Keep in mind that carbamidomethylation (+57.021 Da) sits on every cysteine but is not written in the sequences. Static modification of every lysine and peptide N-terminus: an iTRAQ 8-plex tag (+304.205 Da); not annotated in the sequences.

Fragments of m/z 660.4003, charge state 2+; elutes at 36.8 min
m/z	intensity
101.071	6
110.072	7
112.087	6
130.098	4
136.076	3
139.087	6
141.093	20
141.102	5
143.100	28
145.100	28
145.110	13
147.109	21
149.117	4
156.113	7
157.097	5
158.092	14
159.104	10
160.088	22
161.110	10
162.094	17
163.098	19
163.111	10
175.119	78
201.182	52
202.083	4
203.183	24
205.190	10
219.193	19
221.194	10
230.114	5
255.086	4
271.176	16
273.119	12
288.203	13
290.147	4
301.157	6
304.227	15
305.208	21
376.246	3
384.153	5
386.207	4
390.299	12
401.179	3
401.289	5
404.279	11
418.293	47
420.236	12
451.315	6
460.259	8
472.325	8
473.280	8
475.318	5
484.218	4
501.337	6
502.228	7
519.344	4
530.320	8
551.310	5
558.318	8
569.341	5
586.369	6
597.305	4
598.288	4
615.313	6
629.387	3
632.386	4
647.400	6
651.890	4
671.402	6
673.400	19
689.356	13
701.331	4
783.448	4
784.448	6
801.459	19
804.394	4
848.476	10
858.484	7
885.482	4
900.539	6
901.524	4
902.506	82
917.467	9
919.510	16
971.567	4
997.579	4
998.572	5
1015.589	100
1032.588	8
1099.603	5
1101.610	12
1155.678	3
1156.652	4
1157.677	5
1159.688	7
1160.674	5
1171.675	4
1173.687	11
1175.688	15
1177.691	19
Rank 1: ITQSNAILR
Confidence: 0.99
Modified residues: only the fixed ones
Precursor mass error: -1.1 ppm
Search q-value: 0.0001
Order taken from the database: none
Matched peaks: y8 = 902.506, y1 = 175.119, b1 = 418.293, y7 = 801.459, y6 = 673.400, b6 = 919.510, y2-NH3 = 271.176, y1-NH3 = 158.092, y2 = 288.203, a1 = 390.299, int(SNA) = 273.119, b5 = 848.476, y4 = 472.325, b7 = 1032.588, b2-H2O = 501.337, Imm-R-NH3 = 112.087, b3 = 647.400, Imm-Q = 101.071, y5 = 586.369, y5-NH3 = 569.341, int(TQ) = 230.114, y3 = 401.289, y8-NH3 = 885.482, int(SN) = 202.083, int(SNAI) = 386.207, parent-NH3^2 = 651.890, y7-H2O = 783.448, b2 = 519.344, int(QSNA) = 401.179, b3-H2O = 629.387

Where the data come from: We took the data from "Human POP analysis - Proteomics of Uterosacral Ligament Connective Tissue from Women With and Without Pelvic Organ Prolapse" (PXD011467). The sample was sourced from Homo sapiens. Sample conditions: material: uterosacral ligament connective tissue. The peptides result from digestion with trypsin. Spectra from Q Exactive.